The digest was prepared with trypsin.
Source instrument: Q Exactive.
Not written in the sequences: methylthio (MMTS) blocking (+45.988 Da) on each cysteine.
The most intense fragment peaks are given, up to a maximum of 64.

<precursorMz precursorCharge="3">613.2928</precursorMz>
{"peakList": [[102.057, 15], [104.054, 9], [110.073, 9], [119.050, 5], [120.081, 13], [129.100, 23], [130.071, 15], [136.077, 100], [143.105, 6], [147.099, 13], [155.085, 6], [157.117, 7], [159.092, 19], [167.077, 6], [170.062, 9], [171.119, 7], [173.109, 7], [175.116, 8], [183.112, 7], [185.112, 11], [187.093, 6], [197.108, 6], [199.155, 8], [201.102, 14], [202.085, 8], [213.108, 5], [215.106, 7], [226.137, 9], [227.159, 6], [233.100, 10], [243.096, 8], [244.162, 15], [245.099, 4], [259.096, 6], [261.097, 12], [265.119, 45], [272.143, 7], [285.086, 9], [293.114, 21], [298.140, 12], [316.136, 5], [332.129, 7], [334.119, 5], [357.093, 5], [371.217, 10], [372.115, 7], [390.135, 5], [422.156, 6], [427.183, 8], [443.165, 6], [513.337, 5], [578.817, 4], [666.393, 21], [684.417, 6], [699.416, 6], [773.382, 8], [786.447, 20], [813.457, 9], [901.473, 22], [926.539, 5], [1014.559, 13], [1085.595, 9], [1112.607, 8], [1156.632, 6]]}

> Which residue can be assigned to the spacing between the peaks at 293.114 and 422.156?
Measured gap 129.042 versus residue mass 129.043: a match to glutamate (E).

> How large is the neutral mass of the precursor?
1836.857 Da, where the mass equals 3 times (m/z − 1.00728).

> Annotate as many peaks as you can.
244.162 = y2 +PK | 699.416 = y6 | 786.447 = y7 +S | 901.473 = y8 +D | 1014.559 = y9 +L | 1085.595 = y10 +A | 1156.632 = y11 +A | 578.817 = y11^2+ | 773.382 = y14^2+ +EME | 293.114 = b2 +YE | 422.156 = b3 +E | 265.119 = a2 | 332.129 = internal MEA | 390.135 = internal EEM | 102.057 = imm E | 104.054 = imm M | 136.077 = imm Y

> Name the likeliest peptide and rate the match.
YEEMEAALDSGERLPK (very strong, 99%)

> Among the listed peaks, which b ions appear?
b2 and b3.